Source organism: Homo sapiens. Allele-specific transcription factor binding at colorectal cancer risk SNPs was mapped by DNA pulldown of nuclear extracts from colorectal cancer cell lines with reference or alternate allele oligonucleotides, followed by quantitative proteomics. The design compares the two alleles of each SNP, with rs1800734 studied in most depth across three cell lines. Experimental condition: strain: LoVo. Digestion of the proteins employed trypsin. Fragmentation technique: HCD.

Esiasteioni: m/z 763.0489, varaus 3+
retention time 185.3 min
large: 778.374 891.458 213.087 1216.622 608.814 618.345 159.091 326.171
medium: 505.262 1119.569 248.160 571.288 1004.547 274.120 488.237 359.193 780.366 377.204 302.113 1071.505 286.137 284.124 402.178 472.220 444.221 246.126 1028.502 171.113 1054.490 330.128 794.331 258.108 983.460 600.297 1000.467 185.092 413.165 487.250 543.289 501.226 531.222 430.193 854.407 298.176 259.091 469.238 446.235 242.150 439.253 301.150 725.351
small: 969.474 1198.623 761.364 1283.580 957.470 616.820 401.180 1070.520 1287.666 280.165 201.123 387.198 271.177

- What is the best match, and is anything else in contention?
  - GLDWVK[+43.0058]EEAPDILC[+57.0215]LQETK - 0.98

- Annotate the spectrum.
  159.09,immonium W
171.11,b2
185.09,int PD-CO
213.09,int PD
242.15,int LQ
246.13,int LC[+57.0215]-CO
248.16,y2
258.11,int QE
259.09,int EE
271.18,int VK[+43.0058]
274.12,int LC[+57.0215]
284.12,int APD
286.14,b3
301.15,int K[+43.0058]E
302.11,int DW
326.17,int PDI
330.13,int EEA
359.19,y3-H2O
377.20,y3
401.18,int DWV
402.18,int C[+57.0215]LQ
413.17,int EAPD
430.19,int K[+43.0058]EE
439.25,int PDIL
444.22,a4
446.24,y7 2+
472.22,b4
487.25,y4-H2O
488.24,y4-NH3
501.23,int K[+43.0058]EEA
505.26,y4
531.22,int C[+57.0215]LQE
543.29,a5
571.29,b5
600.30,y10-NH3 2+
608.81,y10 2+
618.35,y5
725.35,b6-NH3
761.36,y6-NH3
778.37,y6
854.41,b7-NH3
891.46,y7
983.46,b8-NH3
1000.47,b8
1004.55,y8
1054.49,b9-NH3
1071.51,b9
1119.57,y9
1198.62,y10-H2O
1216.62,y10
1283.58,b11
1287.67,y11

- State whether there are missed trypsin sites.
  No.